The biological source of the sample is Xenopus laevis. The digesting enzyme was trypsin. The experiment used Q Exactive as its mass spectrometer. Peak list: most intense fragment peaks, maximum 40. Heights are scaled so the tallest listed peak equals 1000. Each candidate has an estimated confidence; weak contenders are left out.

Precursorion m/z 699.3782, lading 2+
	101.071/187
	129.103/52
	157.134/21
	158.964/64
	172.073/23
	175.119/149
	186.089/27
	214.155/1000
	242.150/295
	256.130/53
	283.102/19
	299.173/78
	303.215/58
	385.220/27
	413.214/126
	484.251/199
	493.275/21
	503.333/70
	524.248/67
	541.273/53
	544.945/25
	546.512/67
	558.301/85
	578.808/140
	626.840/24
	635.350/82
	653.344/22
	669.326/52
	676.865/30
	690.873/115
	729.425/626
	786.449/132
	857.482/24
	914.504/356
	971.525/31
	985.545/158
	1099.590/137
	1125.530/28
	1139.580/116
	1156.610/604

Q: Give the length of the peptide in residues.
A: Peptide length = 13 residues.

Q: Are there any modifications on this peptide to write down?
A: Yes, this peptide has carbamidomethylation on the N-terminus.

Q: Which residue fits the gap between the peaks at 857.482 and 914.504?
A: The peaks are 57.022 apart, matching glycine (G) with residue mass 57.021.

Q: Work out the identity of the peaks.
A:
a1: 101.071
internal-GN: 172.073
y1: 175.119
internal-NA: 186.089
a2: 214.155
b2: 242.150
b3: 299.173
y2: 303.215
a4: 385.220
b4: 413.214
b5: 484.251
y9++: 493.275
y4: 503.333
b6-NH3: 524.248
b6: 541.273
y11++: 578.808
y12-NH3++: 626.840
y12++: 635.350
b7: 669.326
parent-NH3++: 690.873
y6: 729.425
y7: 857.482
y8: 914.504
y9: 985.545
y10: 1099.590
y11-NH3: 1139.580
y11: 1156.610

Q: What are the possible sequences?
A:
* [Carbamidomethyl]-ALGNAGQPESIKR	0.85

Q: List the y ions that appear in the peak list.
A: y1, y2, y4, y6, y7, y8, y9, y10, y11 and y12.

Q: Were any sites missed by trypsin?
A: Missed cleavage count: 1; located after K12.